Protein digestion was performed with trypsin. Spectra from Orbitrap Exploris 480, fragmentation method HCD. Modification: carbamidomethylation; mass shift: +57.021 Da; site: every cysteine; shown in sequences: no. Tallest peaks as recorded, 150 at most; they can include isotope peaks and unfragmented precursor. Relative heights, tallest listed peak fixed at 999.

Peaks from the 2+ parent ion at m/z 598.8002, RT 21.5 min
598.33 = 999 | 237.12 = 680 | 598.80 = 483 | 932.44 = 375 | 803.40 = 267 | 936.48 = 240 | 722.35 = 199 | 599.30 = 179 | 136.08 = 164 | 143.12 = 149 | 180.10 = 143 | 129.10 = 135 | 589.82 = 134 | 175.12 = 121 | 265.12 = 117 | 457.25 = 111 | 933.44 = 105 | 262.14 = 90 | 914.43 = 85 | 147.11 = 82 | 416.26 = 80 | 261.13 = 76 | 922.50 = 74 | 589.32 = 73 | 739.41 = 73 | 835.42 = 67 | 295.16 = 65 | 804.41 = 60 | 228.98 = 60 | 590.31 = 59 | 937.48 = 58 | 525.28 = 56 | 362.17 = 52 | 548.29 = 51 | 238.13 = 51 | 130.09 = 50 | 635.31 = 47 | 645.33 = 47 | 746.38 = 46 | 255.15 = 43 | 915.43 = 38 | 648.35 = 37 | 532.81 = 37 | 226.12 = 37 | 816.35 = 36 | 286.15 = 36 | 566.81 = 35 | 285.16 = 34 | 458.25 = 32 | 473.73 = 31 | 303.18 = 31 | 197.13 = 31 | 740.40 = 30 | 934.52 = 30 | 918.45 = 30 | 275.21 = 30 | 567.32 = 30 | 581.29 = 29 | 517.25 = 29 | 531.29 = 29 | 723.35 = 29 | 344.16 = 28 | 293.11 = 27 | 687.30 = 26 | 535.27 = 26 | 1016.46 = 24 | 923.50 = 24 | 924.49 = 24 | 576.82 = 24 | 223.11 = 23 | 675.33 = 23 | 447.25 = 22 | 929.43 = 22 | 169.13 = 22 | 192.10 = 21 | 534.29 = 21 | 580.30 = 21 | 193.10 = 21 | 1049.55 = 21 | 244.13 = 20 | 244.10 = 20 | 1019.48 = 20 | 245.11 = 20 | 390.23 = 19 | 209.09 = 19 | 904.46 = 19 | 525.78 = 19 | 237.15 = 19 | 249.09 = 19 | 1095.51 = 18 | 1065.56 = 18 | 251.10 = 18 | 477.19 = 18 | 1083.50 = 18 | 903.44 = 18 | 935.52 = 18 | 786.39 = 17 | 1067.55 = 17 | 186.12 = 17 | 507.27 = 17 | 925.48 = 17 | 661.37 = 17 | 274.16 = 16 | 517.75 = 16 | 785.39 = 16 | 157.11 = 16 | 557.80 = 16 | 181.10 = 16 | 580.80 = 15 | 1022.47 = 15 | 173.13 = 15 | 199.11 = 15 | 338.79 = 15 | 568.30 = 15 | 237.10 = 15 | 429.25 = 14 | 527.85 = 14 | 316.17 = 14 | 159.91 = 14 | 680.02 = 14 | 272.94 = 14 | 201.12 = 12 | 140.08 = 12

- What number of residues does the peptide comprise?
  A total of 11 residues.

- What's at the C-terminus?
  R, that is, arginine.

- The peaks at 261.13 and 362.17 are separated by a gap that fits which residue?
  Taking the difference yields 101.04, in agreement with threonine (T), residue mass 101.05.

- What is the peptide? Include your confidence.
  IM[+15.9949]TISSTASNR
P(correct): 99%
Not ruled out: -

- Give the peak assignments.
  157.11: y1-H2O, 175.12: y1, 197.13: b2-CH4SO, 261.13: b2, 344.16: b3-H2O, 362.17: b3, 457.25: b4-H2O, 458.25: b4-H2O 13C, 548.29: y5, 635.31: y6, 722.35: y7, 723.35: y7 13C, 803.40: b8-H2O, 804.41: b8-H2O 13C, 835.42: y8, 918.45: y9-H2O, 936.48: y9, 937.48: y9 13C, 1022.47: b10, 1083.50: y10
Probable co-eluting peptide: TYEGTNDIQR [z=2] - 265.12: b2, 303.18: y2, 416.26: y3, 531.29: y4, 645.33: y5, 746.38: y6, 932.44: y8, 1095.51: y9